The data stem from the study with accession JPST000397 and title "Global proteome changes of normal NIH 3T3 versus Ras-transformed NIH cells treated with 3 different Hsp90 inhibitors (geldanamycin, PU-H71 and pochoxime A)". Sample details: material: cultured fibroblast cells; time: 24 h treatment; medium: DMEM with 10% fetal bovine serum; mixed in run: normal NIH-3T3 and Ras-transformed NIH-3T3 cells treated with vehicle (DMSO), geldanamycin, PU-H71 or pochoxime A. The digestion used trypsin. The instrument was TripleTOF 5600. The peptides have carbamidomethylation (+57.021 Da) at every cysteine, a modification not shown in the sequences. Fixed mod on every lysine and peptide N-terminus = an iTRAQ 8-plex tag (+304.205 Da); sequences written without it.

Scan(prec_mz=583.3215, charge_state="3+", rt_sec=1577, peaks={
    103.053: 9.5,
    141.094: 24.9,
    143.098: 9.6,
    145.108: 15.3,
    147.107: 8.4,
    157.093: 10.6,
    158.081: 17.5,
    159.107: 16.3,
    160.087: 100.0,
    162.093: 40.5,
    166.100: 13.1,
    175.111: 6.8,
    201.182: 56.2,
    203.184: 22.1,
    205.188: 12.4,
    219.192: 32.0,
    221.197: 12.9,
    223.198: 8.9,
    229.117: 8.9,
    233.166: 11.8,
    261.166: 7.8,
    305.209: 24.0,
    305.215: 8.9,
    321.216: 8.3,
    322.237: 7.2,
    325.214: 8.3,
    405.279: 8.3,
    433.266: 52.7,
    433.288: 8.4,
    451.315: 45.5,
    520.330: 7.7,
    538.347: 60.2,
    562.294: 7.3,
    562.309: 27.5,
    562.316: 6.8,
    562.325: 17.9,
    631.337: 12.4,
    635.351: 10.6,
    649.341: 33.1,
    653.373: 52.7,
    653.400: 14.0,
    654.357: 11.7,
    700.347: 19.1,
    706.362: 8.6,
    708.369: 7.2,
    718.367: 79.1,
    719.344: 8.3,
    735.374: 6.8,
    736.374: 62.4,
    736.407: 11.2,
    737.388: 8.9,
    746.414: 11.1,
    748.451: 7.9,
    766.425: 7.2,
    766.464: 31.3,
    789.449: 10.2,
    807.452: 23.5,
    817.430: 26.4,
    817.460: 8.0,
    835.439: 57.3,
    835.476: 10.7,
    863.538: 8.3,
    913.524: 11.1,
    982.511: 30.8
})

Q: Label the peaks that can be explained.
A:
y1+ +K	451.315
y2+ +S	538.347
y3+ +D	653.373
y4+ +L	766.464
y5+ +F	913.524
b1+ +Q	433.266
b2+ +E	562.316
b3+ +S	649.341
b4+ +S	736.374
b5+ +V	835.439
b6+ +F	982.511
y2-NH3++	261.166
y4-H2O+	748.451
b3-H2O+	631.337
b4-H2O+	718.367
b4-NH3+	719.344
b5-H2O+	817.430
a5+	807.452
LD internal	229.117
cleaved tag	305.209

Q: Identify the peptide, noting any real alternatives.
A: QESSVFLDSK
Match probability: 99%

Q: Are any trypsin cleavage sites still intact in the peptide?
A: The peptide contains none.